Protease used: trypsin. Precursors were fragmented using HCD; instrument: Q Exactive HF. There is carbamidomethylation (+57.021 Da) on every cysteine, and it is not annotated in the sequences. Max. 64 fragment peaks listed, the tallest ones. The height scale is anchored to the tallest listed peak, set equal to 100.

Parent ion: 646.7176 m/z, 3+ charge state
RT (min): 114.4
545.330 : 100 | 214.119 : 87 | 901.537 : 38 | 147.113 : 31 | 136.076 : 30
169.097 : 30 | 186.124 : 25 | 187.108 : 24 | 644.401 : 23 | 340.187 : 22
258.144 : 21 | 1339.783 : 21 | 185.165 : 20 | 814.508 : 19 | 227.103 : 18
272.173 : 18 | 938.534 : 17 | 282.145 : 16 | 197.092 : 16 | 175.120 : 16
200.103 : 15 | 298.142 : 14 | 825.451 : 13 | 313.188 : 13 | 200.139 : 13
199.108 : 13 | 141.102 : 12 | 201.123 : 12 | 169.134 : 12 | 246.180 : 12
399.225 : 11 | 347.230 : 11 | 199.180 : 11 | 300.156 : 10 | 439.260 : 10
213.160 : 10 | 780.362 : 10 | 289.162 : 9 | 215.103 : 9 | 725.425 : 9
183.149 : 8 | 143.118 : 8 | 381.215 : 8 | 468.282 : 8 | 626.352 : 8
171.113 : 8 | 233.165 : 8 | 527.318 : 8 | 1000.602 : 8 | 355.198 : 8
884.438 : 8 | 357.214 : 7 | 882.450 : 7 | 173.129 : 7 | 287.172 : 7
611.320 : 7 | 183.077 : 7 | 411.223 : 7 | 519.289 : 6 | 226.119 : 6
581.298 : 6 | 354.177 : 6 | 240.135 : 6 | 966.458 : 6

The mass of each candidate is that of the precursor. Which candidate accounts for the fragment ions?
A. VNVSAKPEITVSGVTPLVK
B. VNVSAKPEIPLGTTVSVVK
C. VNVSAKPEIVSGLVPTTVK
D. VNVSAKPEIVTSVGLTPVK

C: VNVSAKPEIVSGLVPTTVK. How many b and y ions match? 8 for A, 9 for B, 13 for C and 9 for D.

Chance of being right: 99%
Fragment matches:
143.118  internal GL-28
147.113  y1
169.097  internal VS-18
171.113  internal GL
173.129  internal TV-28
185.165  internal IV-28
186.124  a2
187.108  internal VS
197.092  b2-17
199.108  internal PT
200.139  internal AK
201.123  internal TV
213.160  internal IV
214.119  b2
227.103  internal PE
240.135  internal VSA-18
246.180  y2
258.144  internal VSA
282.145  internal PTT-18
287.172  internal SAK
300.156  internal PTT
313.188  b3
340.187  internal PEI
347.230  y3
355.198  internal KPE
357.214  internal IVSG
399.225  internal VPTT
468.282  internal KPEI
527.318  y5-18
545.330  y5
644.401  y6
814.508  y8
825.451  b8
901.537  y9
938.534  b9
1000.602  y10
1339.783  y13